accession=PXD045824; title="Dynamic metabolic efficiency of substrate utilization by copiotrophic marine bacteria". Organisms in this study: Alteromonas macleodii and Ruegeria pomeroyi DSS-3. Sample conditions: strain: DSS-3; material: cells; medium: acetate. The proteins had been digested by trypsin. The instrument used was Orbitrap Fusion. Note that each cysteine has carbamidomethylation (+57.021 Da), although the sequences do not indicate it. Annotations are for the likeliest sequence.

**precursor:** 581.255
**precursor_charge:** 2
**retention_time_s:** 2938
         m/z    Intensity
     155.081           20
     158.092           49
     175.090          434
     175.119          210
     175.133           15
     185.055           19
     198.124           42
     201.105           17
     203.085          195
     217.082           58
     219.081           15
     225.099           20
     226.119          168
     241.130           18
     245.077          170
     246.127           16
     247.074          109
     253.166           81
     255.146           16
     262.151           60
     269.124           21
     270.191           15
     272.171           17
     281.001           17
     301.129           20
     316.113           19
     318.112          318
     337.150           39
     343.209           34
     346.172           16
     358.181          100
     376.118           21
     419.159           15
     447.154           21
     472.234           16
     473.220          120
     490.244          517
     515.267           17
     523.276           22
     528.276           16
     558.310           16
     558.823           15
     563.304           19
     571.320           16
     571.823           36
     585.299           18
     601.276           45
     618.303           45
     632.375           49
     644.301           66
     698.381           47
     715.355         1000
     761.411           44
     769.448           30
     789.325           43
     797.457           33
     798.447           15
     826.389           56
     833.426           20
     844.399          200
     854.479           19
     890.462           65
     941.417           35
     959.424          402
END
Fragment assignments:
mz,ion
158.092,y1-NH3
175.090,a2
175.119,y1
198.124,int(PQ-CO)
203.085,b2
217.082,int(DE-CO)
219.081,int(MS)
226.119,int(PQ)
245.077,int(DE)
247.074,int(MD)
262.151,y2
318.112,b3
358.181,y6(2+)
376.118,int(MDE)
419.159,a4
447.154,b4
472.234,y4-H2O
473.220,y4-NH3
490.244,y4
601.276,y5-NH3
618.303,y5
715.355,y6
826.389,y7-H2O
844.399,y7
941.417,y8-H2O
959.424,y8
Assignment: AMDEPQPMSR (confidence 0.99)
Modifications: none; Monoisotopic mass: 1160.4954 Da; Matched intensity: 81%; Bonds covered: 7 of 9; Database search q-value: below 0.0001; Source protein: 2-oxoglutarate dehydrogenase E1 component (SPO0585, Q5LVW0); Measured neutral mass: 1160.495 Da
Probably co-isolated: LREEGLVSTR, 2+, precursor 580.33. Ions: b2 270.191, b4 528.276, b5 585.299, y6 632.375, b6 698.381, y7 761.411, y8 890.462